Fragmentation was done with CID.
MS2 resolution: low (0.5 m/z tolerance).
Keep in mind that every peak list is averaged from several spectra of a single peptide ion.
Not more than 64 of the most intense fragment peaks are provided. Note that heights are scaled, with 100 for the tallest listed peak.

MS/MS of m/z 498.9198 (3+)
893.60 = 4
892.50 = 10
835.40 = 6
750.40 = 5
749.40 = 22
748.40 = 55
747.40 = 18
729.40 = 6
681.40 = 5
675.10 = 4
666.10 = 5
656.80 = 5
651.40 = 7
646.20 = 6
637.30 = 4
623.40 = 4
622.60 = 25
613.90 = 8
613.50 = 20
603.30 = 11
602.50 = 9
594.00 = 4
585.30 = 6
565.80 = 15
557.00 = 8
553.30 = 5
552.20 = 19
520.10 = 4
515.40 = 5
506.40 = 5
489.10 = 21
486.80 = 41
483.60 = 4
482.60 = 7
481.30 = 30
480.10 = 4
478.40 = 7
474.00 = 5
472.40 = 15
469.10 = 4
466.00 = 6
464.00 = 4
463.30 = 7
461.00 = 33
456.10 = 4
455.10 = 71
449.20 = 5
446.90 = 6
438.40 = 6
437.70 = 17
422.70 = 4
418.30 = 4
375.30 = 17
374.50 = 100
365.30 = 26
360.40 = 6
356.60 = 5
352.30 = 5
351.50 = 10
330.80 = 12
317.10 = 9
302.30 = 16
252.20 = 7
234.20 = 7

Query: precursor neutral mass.
By the relation M = (m/z − 1.00728) × 3, M is 1493.738 Da.

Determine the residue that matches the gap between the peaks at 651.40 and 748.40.
Gap of 97.00 observed, consistent with residue mass 97.05 for proline (P).

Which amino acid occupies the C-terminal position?
The residue is lysine (K).

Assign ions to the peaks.
552.20 -> y(5), 651.40 -> y(6), 748.40 -> y(7), 835.40 -> y(8), 418.30 -> y(8)++, 892.50 -> y(9), 446.90 -> y(9)++, 515.40 -> y(10)++, 565.80 -> y(11)++, 622.60 -> y(12)++, 461.00 -> y(13)+++, 252.20 -> b(3), 603.30 -> b(6), 302.30 -> b(6)++, 330.80 -> b(7)++, 747.40 -> b(8), 422.70 -> b(9)++, 472.40 -> b(10)++, 437.70 -> y(9)-H2O++, 557.00 -> y(11)-H2O++, 613.50 -> y(12)-H2O++, 585.30 -> b(6)-H2O, 729.40 -> b(8)-H2O, 365.30 -> b(4) or b(8)-H2O++, 374.50 -> b(8)++ or y(7)++, 553.30 -> y(5) M+1, 749.40 -> y(7) M+1, 893.60 -> y(9) M+1

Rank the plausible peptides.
{"GGHLTHGSPVNFSGK": "99%"}

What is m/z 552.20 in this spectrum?
m/z 552.20 is assigned as y(5), that is, the last 5 residues (NFSGK), charge 1+.

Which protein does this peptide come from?
Serine hydroxymethyltransferase (glyA, P0A825), residues 124 to 138.

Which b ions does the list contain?
b3, b6, b7, b8, b9 and b10.

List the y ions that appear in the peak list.
y5, y6, y7, y8, y9, y10, y11, y12 and y13.